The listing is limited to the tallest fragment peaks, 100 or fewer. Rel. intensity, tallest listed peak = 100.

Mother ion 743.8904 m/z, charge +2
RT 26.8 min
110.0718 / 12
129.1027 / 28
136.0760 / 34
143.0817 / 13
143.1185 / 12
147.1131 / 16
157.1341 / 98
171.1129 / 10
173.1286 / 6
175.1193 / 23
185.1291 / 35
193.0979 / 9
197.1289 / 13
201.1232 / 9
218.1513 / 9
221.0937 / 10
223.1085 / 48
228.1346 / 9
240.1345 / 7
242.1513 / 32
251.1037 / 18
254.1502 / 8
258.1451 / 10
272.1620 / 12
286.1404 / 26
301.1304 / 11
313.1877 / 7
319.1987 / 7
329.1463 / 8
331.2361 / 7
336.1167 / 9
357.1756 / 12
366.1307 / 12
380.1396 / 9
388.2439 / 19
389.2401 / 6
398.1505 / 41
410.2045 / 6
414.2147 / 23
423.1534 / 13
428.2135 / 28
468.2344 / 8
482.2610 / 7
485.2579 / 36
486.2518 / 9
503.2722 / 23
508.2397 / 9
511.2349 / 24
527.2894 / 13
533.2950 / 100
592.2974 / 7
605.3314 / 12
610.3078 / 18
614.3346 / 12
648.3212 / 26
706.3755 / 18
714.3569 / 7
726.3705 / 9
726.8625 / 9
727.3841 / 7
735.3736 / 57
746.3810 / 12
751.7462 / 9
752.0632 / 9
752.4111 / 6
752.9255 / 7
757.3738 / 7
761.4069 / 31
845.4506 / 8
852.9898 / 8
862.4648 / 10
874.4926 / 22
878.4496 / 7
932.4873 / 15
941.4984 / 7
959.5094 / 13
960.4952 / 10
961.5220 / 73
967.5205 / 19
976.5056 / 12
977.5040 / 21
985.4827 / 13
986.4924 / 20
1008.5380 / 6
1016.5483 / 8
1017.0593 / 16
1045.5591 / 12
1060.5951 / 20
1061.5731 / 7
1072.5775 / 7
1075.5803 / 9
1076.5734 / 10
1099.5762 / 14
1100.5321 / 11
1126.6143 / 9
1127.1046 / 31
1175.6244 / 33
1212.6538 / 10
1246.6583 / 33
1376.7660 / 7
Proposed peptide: EMHIVFLDNGRR
Certainty: 0.98
PTMs: none | Bond coverage: 7 of 11 | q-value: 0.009 | Observed mass: 1485.766 Da | Order taken from the database: E1-H3, L7-D8, G10-R11
Explained peaks:
y1 175.1193
y3 388.2439
b3 398.1505
b4 511.2349
b5 610.3078
b6 757.3738
b8 985.4827
y4-NH3 485.2579
y8-NH3 959.5094
y10-NH3 2+ 605.3314
b3-H2O 380.1396
b5-H2O 592.2974
b11-NH3 2+ 648.3212
p-NH3 2+ 735.3736
Imm-H 110.0718
Apparently also in the isolation window: AAVADVSLIDPSTTK, charge 2, m/z 744.41; its peaks: b2 143.0817, y1 147.1131, b3 242.1513, b4 313.1877, b5 428.2135, y5 533.2950, y7 761.4069, y8 874.4926, y9 961.5220, y10 1060.5951, y11 1175.6244, y12 1246.6583

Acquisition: Species in the dataset: Nitratidesulfovibrio vulgaris str. Hildenborough and Methanococcus maripaludis S2. Sample conditions: material: whole cells; medium: CCMA medium, anaerobic, 37 °C; time: stationary phase. The proteins were cleaved with trypsin. Precursors were fragmented using HCD; instrument: Orbitrap Exploris 480.